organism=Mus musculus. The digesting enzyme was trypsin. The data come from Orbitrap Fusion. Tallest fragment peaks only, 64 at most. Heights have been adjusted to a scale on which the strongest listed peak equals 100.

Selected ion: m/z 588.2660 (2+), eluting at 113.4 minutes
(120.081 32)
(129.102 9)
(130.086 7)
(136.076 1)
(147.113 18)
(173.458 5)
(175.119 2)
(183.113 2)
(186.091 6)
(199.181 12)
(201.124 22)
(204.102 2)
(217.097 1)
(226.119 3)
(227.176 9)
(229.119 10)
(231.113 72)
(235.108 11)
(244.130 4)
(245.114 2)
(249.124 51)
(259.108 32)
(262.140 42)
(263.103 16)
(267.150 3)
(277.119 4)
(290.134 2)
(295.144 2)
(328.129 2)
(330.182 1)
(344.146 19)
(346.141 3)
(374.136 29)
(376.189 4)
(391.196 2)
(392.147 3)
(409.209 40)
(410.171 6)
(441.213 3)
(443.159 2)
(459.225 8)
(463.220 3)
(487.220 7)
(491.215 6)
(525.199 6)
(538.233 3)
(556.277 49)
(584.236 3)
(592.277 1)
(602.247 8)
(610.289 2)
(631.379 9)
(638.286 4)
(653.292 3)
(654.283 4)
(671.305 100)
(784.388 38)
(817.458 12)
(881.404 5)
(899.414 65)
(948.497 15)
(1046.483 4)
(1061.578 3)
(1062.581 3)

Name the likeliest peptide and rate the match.
1) EFDLDFFDK 99%

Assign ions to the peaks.
120.081: Imm-F, 129.102: y1-H2O, 130.086: y1-NH3, 147.113: y1, 201.124: int. DL-CO, 229.119: int. DL, 235.108: int. FD-CO, 244.130: y2-H2O, 245.114: y2-NH3, 249.124: a2, 259.108: b2-H2O, 262.140: y2, 263.103: int. FD, 267.150: int. FF-CO, 277.119: b2, 295.144: int. FF, 344.146: int. DLD, 374.136: b3-H2O, 376.189: int. FDL, 391.196: y3-H2O, 392.147: b3, 409.209: y3, 410.171: int. DFF, 487.220: b4-H2O, 491.215: int. FDLD, 525.199: int. DFFD, 556.277: y4, 602.247: b5-H2O, 653.292: y5-H2O, 654.283: y5-NH3, 671.305: y5, 784.388: y6, 881.404: y7-H2O, 899.414: y7, 1046.483: y8

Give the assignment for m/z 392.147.
Peak at m/z 392.147, assigned b3: the first 3 residues (EFD), charge 1+.

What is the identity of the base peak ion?
m/z 671.305: y5, the last 5 residues (DFFDK), charge 1+.

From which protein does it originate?
Prolactin-3D1 (Prl3d1, P18121), residues 62 to 70; number of other genes with the same peptide: 2.

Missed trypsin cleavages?
None present.